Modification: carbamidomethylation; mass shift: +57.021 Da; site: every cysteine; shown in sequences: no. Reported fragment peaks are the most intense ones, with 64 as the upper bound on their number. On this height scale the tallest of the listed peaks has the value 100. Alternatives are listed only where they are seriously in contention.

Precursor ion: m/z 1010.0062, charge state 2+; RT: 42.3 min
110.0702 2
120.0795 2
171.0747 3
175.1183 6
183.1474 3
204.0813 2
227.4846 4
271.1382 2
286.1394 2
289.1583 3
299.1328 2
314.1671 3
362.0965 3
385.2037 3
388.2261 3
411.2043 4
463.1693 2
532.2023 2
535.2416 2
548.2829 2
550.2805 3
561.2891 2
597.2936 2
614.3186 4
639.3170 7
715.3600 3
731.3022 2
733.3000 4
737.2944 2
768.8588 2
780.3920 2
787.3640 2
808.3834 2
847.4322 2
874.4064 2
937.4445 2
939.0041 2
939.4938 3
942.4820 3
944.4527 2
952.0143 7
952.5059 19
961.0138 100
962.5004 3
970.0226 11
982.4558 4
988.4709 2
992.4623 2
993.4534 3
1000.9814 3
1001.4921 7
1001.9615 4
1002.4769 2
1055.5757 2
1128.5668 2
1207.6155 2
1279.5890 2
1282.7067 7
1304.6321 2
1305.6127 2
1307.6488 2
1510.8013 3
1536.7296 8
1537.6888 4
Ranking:
  RGQS(ph)LDNLIQVTPEVNR (0.98)
Modified residues: phosphorylation on S4
Calculated monoisotopic mass: 2017.9946 Da
Mass error: +1.6 ppm
Taxon: Bos taurus
Order taken from the database: R1-S4, L5-D6, N7-L8, Q10-V11, P13-E14
Peaks accounted for: 175.1183 [y1], 289.1583 [y2], 388.2261 [y3], 411.2043 [b4-H3PO4], 597.2936 [y5-NH3], 614.3186 [y5], 639.3170 [b6-H3PO4], 715.3600 [y6], 737.2944 [b6], 942.4820 [y8], 961.0138 [precursor-H3PO4 2+], 1000.9814 [precursor-H2O 2+], 1001.4921 [precursor-NH3 2+], 1055.5757 [y9], 1282.7067 [y11], 1304.6321 [b11], 1510.8013 [y13]

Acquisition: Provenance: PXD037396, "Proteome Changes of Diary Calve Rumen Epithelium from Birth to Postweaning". The origin of the sample is Bos taurus. Proteins were subjected to digestion with trypsin. Precursors were fragmented using HCD; instrument: Q Exactive HF.